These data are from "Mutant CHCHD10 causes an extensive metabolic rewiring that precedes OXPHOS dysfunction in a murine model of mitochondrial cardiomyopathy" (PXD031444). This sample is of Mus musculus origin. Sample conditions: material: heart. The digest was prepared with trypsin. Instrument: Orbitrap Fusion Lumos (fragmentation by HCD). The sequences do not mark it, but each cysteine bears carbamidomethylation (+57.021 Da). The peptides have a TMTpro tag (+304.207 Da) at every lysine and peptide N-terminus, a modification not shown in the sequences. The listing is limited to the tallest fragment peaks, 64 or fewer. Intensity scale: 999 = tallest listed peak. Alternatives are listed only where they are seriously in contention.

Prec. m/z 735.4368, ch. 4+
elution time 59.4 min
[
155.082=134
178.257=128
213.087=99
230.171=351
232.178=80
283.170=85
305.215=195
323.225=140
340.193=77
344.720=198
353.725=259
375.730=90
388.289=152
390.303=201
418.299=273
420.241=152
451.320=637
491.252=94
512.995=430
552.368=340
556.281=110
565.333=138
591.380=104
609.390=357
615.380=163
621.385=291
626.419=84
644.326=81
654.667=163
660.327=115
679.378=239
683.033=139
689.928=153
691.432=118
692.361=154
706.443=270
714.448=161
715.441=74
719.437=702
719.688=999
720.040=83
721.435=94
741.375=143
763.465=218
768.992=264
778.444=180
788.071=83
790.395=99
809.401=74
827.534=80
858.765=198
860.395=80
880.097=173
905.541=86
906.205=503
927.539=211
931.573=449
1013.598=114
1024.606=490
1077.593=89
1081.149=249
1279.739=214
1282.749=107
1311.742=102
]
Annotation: intact tag = 305.215, a1 = 390.303, b1 = 418.299, y1 = 451.320, y8³⁺ = 512.995, y2 = 552.368, b2 = 565.333, b3-CH4SO = 615.380, y11³⁺ = 621.385, y6²⁺ = 626.419, b3 = 679.378, b4-CH4SO = 714.448, prec-CH4SO⁴⁺ = 719.437, prec-CH4SO⁴⁺ isotope = 719.688, y8²⁺ = 768.992, b4 = 778.444, b5-CH4SO = 827.534, y11²⁺ = 931.573, b7-CH4SO = 1013.598, y13²⁺ = 1024.606, b7 = 1077.593, y14²⁺ = 1081.149
Top hit: IM[Oxidation]NVIGEPIDERGPIKTK
P(correct): 99%
Modified residues: oxidation on M2 | Monoisotopic mass: 2937.7143 Da | Mass error: +1.3 ppm | Bonds covered: 10 of 17 | Protein's organism: Mus musculus | Order taken from the database: G6-E7, P8-D10, E11-R12, G13-K16